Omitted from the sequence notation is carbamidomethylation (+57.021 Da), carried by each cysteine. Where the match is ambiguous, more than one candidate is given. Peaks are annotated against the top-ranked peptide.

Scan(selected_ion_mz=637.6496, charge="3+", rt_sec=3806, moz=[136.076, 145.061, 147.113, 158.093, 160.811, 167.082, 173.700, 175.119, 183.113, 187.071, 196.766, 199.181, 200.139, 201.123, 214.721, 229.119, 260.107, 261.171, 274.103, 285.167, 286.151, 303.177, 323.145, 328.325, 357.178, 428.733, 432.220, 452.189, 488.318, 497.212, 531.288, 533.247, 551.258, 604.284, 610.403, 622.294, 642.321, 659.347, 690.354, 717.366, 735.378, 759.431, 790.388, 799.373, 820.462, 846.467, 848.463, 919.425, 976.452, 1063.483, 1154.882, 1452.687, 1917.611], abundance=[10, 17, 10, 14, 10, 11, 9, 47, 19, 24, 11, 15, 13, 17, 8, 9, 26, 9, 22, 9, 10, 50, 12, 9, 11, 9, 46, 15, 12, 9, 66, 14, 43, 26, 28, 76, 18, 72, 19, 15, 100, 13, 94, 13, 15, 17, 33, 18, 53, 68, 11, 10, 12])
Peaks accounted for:
175.119: y1
303.177: y2
432.220: y3
531.288: y4
659.347: y5
790.388: y6
919.425: y7
976.452: y8
1063.483: y9
187.071: b2
452.189: b4
551.258: b5
622.294: b6
735.378: b7
848.463: b8
158.093: y1-NH3
285.167: y2-H2O
286.151: y2-NH3
642.321: y5-NH3
533.247: b5-H2O
604.284: b6-H2O
717.366: b7-H2O
820.462: a8
145.061: int(SG)
183.113: int(LS-H2O)
201.123: int(LS)
229.119: int(VE)
260.107: int(MQ)
274.103: int(SGE)
323.145: int(GHQ)
357.178: int(QVE)
Top candidate: EGHQVALLSGEMQVEQR
Match confidence: 99%
Theoretical neutral mass: 1909.9316 Da
Share of listed intensity explained: 80%
Cleavages seen: 14 of 16
Protein match: RNA helicase (DDX19B, E6ZFF1)
Residues: 365-381
Observed mass: 1909.927 Da

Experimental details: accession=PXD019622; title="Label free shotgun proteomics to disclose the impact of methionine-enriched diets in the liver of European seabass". Organism: Dicentrarchus labrax. Experimental condition: material: liver; time: 85 days of feeding. The digest was prepared with trypsin. MS/MS acquired on Q Exactive.